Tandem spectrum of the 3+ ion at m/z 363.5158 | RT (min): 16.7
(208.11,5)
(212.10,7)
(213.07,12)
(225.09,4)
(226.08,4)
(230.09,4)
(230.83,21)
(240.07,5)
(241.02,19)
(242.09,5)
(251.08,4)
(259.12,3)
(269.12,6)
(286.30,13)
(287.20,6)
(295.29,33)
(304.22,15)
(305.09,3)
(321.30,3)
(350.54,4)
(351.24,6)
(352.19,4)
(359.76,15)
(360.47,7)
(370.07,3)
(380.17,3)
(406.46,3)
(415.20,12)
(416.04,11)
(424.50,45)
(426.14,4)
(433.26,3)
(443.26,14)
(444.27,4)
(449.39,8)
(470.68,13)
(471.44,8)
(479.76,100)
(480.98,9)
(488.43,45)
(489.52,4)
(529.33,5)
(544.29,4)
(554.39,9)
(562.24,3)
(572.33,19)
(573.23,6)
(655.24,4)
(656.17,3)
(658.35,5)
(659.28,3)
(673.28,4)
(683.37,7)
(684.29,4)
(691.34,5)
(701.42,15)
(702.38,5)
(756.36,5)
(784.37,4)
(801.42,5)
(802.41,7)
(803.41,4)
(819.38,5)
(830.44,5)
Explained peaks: 488.43 = y7^2 | 424.50 = b3 or y3
Leading candidate: LYFKLM(+15.99)EE, probability 45% or something unlisted, probability 55%
Observed mass: 1087.526 Da

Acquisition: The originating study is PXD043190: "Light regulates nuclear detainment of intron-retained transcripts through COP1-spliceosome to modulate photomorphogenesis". Organism: Arabidopsis thaliana. Conditions of this sample: genotype: DCS5 overexpression (YFP tag); treatment: immunoprecipitation bait DCS5 (YFP tag). Enzymatic digestion was performed using trypsin. Instrument and fragmentation method: Orbitrap Fusion, HCD. Fragments were measured at unit resolution, so match them within 0.5 m/z.